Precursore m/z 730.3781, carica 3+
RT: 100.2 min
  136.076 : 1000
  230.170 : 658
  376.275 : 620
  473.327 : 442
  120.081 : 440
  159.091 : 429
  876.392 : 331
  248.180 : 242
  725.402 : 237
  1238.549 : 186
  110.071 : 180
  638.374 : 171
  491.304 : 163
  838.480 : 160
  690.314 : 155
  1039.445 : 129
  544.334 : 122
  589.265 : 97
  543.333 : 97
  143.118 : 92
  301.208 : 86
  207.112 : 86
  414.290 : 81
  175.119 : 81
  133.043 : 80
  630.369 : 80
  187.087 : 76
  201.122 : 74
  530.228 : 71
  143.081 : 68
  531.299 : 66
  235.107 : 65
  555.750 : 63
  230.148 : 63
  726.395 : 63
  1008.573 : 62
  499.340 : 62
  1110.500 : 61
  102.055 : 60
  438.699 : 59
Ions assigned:
376.275 → y(1) +K(tmt)
491.304 → y(2) +D
638.374 → y(3) +F
725.402 → y(4) +S
838.480 → y(5) +L
1008.573 → y(7) +GI
589.265 → b(3) +(tmt)-EDD
690.314 → b(4) +T
876.392 → b(5) +W
1039.445 → b(6) +Y
1110.500 → b(7) +A
1238.549 → b(9) +AG
143.081 → int AA
201.122 → int LS
207.112 → int YA-CO
235.107 → int YA
102.055 → imm(E)
120.081 → imm(F)
136.076 → imm(Y)
159.091 → imm(W)
230.170 → tag ion
Leading candidate: (tmt)-EDDTWYAAGILSFDK(tmt) (prob. 0.99)
PTMs: a TMT 6/10/11-plex tag on the N-terminus and a TMT 6/10/11-plex tag on K15
Monoisotopic mass: 2188.1094 Da
Matched intensity: 71%
Cleavages seen: 12 of 14
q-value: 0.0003
From protein: Haptoglobin (HP, Q2TBU0)
Protein's organism: Bos taurus
Observed mass: 2188.112 Da
Residues whose order the peaks leave open: E1-D3

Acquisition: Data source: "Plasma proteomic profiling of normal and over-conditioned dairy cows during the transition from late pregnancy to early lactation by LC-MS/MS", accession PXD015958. This sample is of Bos taurus origin. Cleavage enzyme: trypsin. The peptides were measured on Q Exactive Plus.